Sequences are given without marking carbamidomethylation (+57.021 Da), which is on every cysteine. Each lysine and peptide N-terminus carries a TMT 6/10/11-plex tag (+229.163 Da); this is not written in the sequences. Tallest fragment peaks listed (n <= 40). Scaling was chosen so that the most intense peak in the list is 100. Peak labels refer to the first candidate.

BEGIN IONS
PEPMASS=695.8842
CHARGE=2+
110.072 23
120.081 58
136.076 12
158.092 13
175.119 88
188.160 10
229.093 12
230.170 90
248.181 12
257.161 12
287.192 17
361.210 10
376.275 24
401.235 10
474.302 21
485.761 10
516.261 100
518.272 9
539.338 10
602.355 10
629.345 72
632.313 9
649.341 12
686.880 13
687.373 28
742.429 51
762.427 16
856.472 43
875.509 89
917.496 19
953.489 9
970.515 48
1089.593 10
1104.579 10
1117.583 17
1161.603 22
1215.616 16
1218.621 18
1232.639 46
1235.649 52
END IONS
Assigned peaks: 120.081 imm F, 158.092 y1-NH3, 175.119 y1, 229.093 int NN, 230.170 intact tag, 257.161 y2-NH3, 287.192 b1, 401.235 b2, 516.261 b3, 518.272 y4-NH3, 629.345 b4, 632.313 y5-NH3, 649.341 y5, 686.880 prec-H2O²⁺, 687.373 prec-NH3²⁺, 742.429 b5, 762.427 y6, 856.472 b6, 875.509 y7, 953.489 b7-NH3, 970.515 b7, 1089.593 a8, 1104.579 y9, 1117.583 b8
ID: GNDLLNNFVR
How sure: 99%
Elemental formula: C58[13C]4H100N17[15N]O18 | Error: -2.1 ppm | Explained intensity: 73% | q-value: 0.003 | Protein match: GMP synthase [glutamine-hydrolyzing] (guaA, P64296) | Position in protein: 181-190 | Neutral mass: 1389.754 Da | Order taken from the database: none

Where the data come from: The sample analysed here came from Staphylococcus aureus. Proteins were cut into peptides with trypsin. Acquisition was done on Q Exactive.